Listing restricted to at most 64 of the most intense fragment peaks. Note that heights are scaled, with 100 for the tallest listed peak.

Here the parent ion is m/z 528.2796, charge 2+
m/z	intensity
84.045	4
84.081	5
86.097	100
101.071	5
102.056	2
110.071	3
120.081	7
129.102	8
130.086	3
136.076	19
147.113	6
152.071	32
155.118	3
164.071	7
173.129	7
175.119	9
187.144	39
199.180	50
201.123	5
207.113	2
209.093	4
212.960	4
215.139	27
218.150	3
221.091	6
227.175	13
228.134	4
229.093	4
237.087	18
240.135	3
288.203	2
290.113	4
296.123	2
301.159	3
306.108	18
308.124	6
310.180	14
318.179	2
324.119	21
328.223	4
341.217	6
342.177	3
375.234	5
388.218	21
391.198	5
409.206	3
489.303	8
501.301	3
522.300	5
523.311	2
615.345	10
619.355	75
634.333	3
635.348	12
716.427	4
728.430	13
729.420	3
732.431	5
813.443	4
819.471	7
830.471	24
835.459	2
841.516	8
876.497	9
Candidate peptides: unassigned

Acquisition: The specimen is from Bos taurus. Conditions of this sample: strain: German Holstein; material: kidney cortex and medulla; medium: total mixed ration, 15% crude protein. Digested with trypsin. Recorded on Q Exactive HF.